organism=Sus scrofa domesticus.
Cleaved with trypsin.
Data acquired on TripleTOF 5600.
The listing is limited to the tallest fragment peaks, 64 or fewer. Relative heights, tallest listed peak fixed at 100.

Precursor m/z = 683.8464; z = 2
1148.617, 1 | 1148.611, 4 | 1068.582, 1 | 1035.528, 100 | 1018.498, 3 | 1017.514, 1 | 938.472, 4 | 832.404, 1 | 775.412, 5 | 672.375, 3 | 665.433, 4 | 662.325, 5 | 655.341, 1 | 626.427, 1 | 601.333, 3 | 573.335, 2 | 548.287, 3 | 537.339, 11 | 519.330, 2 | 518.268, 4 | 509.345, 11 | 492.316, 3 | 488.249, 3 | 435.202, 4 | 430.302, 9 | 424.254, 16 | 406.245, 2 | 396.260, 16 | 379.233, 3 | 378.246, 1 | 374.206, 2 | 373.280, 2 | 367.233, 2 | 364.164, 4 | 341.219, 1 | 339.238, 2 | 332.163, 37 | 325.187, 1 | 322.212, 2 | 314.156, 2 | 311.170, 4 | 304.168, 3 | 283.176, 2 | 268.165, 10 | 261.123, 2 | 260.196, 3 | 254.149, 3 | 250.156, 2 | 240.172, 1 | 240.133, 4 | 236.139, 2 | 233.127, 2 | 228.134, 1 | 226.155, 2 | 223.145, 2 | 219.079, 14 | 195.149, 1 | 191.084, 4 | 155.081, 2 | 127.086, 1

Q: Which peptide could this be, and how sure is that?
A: M(ox)AIPYLNLAC(cam)GK - high, 99%

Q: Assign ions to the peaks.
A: 364.164 is y3, 435.202 is y4, 548.287 is y5, 662.325 is y6, 775.412 is y7, 938.472 is y8, 1035.528 is y9, 518.268 is y9^2+, 1148.611 is y10, 219.079 is b2, 332.163 is b3, 1018.498 is y9-NH3, 155.081 is b2-CH4SO, 268.165 is b3-CH4SO, 314.156 is b3-H2O, 191.084 is a2, 304.168 is a3, 228.134 is int(LN), 233.127 is int(PY-CO), 261.123 is int(PY), 341.219 is int(LNL), 374.206 is int(IPY), 488.249 is int(PYLN), 601.333 is int(PYLNL), 672.375 is int(PYLNLA)

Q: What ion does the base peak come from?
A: m/z 1035.528 = y9; the last 9 residues (PYLNLACGK), charge 1+.

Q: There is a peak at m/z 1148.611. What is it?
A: m/z: 1148.611 | Ion: y10 | Description: the last 10 residues (IPYLNLACGK), charge 1+

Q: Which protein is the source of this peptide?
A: Major seminal plasma glycoprotein PSP-II (P35496), residues 65 to 76 (shared; other genes: 3).

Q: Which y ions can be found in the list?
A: y3, y4, y5, y6, y7, y8, y9 and y10.